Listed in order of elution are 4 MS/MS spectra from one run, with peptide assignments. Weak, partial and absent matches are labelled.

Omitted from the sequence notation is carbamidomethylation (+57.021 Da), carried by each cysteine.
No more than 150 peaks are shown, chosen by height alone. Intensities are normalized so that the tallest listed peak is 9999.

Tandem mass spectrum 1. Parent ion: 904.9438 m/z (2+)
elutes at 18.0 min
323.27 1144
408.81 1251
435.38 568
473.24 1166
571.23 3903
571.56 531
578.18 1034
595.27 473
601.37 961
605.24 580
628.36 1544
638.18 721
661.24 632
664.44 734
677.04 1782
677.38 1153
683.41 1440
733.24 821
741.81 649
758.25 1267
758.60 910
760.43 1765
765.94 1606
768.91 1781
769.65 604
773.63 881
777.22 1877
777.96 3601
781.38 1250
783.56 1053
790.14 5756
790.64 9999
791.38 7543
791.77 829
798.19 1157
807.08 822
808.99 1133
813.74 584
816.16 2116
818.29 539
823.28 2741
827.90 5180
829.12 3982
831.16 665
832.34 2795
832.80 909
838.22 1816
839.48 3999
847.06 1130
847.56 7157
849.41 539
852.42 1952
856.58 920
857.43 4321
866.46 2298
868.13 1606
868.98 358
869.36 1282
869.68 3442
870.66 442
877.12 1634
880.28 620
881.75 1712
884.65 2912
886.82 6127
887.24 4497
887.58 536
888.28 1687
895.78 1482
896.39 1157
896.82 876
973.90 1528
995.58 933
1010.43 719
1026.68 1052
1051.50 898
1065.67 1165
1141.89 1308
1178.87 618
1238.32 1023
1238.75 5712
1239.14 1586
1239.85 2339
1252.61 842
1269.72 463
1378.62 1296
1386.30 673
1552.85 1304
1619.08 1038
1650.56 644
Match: not identified

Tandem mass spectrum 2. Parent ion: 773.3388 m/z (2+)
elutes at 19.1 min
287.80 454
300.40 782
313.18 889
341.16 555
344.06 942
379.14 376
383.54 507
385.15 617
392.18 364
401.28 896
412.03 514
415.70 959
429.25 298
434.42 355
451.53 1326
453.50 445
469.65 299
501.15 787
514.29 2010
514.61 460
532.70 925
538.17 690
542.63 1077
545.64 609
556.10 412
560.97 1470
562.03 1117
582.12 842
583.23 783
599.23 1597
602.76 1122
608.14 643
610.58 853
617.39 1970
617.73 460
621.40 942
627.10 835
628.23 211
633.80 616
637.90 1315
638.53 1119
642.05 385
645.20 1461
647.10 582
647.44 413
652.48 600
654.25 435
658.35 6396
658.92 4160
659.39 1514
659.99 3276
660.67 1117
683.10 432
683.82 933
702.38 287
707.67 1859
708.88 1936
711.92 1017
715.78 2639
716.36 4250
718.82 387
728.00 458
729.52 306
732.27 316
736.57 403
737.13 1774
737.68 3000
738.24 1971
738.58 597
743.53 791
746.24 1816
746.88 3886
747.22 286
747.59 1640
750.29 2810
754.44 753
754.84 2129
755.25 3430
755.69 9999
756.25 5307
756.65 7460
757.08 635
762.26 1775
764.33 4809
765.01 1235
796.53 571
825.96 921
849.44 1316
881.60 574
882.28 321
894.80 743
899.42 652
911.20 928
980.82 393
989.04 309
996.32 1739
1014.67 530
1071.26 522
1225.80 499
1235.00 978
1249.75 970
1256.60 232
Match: no reliable match

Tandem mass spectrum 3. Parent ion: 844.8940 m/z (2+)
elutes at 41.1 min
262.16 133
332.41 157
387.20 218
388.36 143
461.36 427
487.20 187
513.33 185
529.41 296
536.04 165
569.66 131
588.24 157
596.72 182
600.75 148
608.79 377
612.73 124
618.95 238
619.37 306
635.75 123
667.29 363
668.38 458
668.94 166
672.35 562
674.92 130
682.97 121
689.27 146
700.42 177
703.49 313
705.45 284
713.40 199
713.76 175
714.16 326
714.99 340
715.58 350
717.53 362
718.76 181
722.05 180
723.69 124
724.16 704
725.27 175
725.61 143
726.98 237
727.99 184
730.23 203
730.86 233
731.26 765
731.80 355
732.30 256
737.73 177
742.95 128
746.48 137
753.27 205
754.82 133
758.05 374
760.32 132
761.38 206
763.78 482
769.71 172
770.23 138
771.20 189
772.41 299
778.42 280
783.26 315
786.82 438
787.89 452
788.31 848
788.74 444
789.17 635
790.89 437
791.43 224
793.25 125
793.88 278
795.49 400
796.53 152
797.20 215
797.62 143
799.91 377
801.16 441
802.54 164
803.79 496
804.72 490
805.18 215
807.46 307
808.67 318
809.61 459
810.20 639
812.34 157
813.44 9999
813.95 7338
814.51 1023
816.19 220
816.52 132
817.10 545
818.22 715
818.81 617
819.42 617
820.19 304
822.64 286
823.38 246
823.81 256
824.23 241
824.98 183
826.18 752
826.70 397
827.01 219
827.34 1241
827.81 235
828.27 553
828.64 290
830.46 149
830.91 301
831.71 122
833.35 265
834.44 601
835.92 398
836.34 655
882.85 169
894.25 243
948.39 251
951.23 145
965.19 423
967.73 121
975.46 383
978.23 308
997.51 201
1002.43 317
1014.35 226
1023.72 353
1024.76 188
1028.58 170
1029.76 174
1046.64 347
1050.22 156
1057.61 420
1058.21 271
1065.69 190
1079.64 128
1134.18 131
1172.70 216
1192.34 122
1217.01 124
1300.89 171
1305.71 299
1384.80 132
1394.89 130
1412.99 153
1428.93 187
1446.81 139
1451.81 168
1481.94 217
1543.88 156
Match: no reliable match

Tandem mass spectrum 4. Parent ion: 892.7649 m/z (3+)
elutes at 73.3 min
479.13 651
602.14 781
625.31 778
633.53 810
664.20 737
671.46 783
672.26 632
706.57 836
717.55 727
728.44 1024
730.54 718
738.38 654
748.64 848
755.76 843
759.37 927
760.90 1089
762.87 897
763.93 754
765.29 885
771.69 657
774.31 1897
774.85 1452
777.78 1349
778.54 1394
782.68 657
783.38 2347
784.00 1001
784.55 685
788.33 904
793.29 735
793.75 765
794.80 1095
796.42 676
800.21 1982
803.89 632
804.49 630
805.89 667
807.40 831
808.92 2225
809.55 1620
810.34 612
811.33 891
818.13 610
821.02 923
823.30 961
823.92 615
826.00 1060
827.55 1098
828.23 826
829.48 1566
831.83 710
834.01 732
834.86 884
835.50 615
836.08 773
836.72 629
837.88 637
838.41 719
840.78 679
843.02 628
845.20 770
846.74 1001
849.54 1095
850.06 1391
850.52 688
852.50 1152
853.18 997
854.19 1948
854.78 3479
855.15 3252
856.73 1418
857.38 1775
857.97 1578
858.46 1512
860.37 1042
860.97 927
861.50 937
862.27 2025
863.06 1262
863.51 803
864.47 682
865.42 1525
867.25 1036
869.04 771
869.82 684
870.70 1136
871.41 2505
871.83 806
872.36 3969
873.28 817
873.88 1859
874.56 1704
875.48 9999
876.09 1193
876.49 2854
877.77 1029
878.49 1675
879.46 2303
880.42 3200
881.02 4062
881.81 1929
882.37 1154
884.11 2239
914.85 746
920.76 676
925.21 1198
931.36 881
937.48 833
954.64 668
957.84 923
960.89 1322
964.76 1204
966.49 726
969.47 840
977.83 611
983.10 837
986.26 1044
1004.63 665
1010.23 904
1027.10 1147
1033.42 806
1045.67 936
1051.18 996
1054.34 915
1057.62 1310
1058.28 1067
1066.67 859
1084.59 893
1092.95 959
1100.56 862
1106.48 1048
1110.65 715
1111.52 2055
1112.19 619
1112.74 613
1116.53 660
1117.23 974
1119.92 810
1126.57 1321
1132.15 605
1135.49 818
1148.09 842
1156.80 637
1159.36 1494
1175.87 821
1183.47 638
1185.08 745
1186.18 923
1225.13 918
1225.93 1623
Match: YFSGNPLALSLYEEMLSHM[+15.9949]KSDK
Confidence: long shot, 25%
Close rivals: YFSGNPLALSLYEEM[+15.9949]LSHMKSDK, long shot, 10%
These differ only in where the modification sits.
Peak identities (top candidate): 728.44: b13(2+), 857.38: y14(2+), 1027.10: b18(2+), 1100.56: b19(2+), 1111.52: y19(2+)

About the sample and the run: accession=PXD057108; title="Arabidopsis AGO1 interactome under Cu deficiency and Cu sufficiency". The sample material stems from Arabidopsis thaliana. Experimental condition: strain: Col-0; material: seedlings; time: 12 days growth; extract: Strep-Tactin affinity purification of TST-AGO1 complexes. Proteolysis: trypsin. The measurements used Orbitrap Fusion as the mass spectrometer and CID for fragmentation. Fragments were measured at unit resolution, so match them within 0.5 m/z.